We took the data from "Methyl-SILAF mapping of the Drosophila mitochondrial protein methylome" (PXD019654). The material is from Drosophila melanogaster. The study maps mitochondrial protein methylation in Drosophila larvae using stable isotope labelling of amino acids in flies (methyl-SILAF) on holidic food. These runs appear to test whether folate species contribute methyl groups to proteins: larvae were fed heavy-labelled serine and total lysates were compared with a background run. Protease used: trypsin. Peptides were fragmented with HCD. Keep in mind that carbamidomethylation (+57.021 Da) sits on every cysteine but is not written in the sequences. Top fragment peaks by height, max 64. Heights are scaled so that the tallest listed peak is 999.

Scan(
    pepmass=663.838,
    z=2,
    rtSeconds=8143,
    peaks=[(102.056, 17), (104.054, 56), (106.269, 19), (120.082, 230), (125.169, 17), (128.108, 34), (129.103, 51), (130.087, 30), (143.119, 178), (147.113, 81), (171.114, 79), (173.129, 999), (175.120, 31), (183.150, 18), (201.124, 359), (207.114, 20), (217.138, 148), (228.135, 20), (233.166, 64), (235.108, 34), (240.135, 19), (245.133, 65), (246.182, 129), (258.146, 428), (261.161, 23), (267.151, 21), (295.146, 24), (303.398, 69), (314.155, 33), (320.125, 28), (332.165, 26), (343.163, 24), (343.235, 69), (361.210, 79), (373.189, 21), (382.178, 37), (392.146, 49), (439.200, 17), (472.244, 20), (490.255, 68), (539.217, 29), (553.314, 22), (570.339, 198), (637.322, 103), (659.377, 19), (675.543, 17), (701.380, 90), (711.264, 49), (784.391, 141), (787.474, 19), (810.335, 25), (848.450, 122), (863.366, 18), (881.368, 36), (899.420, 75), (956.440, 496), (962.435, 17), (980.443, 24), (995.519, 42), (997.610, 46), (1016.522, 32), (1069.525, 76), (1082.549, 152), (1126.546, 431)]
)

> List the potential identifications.
MLSFFMPGGALR
Certainty: 0.90

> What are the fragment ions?
  120.08 F immonium
  570.34 y6
  1082.55 y10
  217.14 a2
  848.45 y8
  701.38 y7
  245.13 b2
  104.05 M immonium
  995.52 y9
  382.18 int. SFF
  314.16 b3-H2O
  175.12 y1
  332.17 b3
  553.31 y6-NH3